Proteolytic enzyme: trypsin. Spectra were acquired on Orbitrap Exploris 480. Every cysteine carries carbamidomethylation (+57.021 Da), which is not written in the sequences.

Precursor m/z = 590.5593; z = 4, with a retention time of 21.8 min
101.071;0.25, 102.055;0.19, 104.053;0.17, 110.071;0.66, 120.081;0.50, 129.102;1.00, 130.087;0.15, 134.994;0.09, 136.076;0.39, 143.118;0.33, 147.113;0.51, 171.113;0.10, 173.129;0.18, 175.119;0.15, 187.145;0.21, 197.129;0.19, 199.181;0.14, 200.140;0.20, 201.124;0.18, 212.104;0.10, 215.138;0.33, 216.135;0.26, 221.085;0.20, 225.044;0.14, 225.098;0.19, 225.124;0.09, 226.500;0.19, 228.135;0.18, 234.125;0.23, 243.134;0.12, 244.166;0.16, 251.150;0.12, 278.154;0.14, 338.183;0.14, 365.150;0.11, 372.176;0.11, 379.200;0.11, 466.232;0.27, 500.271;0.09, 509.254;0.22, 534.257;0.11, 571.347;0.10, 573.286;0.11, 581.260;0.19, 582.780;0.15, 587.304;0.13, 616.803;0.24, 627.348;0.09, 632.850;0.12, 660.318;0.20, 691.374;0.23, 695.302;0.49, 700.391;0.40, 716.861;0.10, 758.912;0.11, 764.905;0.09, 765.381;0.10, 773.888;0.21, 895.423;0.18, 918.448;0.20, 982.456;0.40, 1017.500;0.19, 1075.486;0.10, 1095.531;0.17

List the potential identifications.
LSKLEEINLSHLSSLNDSTMK (99%)

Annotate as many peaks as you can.
102.055 E immonium | 104.053 M immonium | 110.071 H immonium | 129.102 y1-H2O | 130.087 y1-NH3 | 147.113 y1 | 173.129 a2 | 201.124 b2 | 278.154 y2 | 338.183 int(LSH) | 372.176 int(LEE) | 379.200 y3 | 466.232 y4 | 500.271 int(KLEE) | 571.347 b5 | 581.260 y5 | 616.803 y11^2 | 632.850 b11^2 | 660.318 y12^2 | 695.302 y6 | 700.391 b6 | 716.861 y13^2 | 773.888 y14^2 | 895.423 y8 | 982.456 y9 | 1095.531 y10

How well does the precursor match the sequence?
Expected m/z 590.5598; deviation -0.8 ppm.

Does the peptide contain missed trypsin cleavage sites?
1, C-terminal to K3.

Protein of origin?
Protein DIA2 (DIA2, Q08496), residues 616 to 636.

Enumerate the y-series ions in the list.
y1, y2, y3, y4, y5, y6, y8, y9, y10, y11, y12, y13 and y14.